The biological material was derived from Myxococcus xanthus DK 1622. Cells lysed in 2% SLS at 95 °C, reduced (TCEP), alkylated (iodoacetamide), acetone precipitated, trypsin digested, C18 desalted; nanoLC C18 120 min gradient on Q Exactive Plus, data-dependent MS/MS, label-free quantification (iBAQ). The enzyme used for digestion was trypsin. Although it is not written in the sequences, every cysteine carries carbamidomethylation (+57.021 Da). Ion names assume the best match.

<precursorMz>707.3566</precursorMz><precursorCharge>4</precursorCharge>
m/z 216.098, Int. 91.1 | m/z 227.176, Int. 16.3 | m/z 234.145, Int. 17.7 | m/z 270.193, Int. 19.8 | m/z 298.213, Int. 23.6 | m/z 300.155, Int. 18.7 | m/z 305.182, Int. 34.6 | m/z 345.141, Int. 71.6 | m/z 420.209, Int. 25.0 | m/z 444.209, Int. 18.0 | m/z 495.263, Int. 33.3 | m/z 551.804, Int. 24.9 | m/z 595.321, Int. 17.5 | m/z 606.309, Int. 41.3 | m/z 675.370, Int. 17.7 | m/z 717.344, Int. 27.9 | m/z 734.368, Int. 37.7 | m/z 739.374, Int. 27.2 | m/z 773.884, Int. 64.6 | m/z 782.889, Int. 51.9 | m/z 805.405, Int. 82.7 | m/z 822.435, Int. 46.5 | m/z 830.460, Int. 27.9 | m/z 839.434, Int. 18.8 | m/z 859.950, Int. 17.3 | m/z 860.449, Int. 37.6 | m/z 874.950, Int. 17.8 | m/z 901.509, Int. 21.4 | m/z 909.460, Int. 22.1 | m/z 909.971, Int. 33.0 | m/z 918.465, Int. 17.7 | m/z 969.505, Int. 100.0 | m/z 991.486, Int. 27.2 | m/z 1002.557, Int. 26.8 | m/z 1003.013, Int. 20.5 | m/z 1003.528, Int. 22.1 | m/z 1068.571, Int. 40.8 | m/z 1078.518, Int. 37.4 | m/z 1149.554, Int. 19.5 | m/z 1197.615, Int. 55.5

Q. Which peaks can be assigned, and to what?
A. y2 (234.145), y3 (305.182), y4 (420.209), y6 (606.309), y7 (734.368), y8 (805.405), y9 (991.486), y10 (1078.518), y11 (1149.554), b2 (270.193), b8++ (495.263), b9++ (551.804), b10++ (595.321), b14++ (739.374), b15++ (782.889), b16++ (839.434), b17++ (874.950), b18++ (918.465), y7-NH3 (717.344), b15-H2O++ (773.884), b18-H2O++ (909.460)

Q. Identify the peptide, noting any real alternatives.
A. LRPHVEEQLSSSGGSLASWAQSVDASK
ID confidence: near certain, 99%
Likely interfering peptide: SQEVFFEQLGTK/2 at m/z 706.86, with b2 (216.098), b3 (345.141), b4 (444.209), y6 (675.370), y7 (822.435), y8 (969.505), y9 (1068.571), y10 (1197.615)